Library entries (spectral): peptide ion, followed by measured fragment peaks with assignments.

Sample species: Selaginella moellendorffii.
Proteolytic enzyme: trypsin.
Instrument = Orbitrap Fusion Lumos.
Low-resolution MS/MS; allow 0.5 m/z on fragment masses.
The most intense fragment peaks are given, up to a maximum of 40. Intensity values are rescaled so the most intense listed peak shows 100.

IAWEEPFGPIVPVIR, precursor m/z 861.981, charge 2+
445.33;3.09
484.47;27.88 <y4>
485.38;4.15 <y4 iso1>
500.39;3.59 <b4>
516.41;5.25
548.21;3.15 <y10 2+>
583.53;5.22 <y5>
584.49;3.83
601.47;5.09 <a5>
611.51;3.33 <b5-H2O>
629.54;16.09 <b5>
704.08;5.44
768.94;4.83
770.03;13.02 <y13 2+>
770.68;6.99
777.63;2.77
793.75;19.10 <y7>
794.73;5.69 <y7 iso1>
843.86;4.81
844.73;3.06
850.80;14.49 <y8>
851.90;3.98 <y8 iso1>
930.71;15.50 <b8>
931.73;3.88 <b8 iso1>
997.95;5.01 <y9>
998.94;3.27 <y9 iso1>
1015.80;3.55
1065.57;3.15
1079.94;2.71
1093.72;3.40
1094.94;100.00 <y10>
1095.90;38.35 <y10 iso1>
1097.01;2.76
1140.88;5.93 <b10>
1223.96;14.60 <y11>
1224.95;5.83 <y11 iso1>
1239.90;35.77 <b11>
1240.85;12.57 <b11 iso1>
1353.05;5.24 <y12>
1549.17;3.07 <b14>
Estimated confidence: near certain

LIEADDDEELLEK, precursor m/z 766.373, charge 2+
600.65;32.13
601.48;17.70
603.29;18.08
615.72;26.22
623.78;16.19
624.61;15.92
629.69;17.47
630.58;18.23
653.46;27.51 <y11 2+>
671.27;17.08
680.67;23.19
685.28;49.41
686.02;21.89
694.57;19.04
703.54;18.14
709.24;16.06
710.27;18.15 <y12 2+>
729.53;17.79
730.65;21.68
742.01;16.48
743.78;21.68
745.10;43.95
746.14;26.71
748.28;56.15
749.33;36.18
752.83;19.10
754.11;43.14
755.01;28.71
756.42;36.40
757.24;100.00 <parent-H2O 2+>
758.09;22.72
833.88;18.13
875.57;17.94 <y7>
975.82;18.54
976.84;15.44
990.68;22.34 <y8>
1105.74;32.71 <y9>
1176.68;49.15 <y10>
1305.81;80.66 <y11>
1306.84;30.15 <y11 iso1>
Estimated confidence: near certain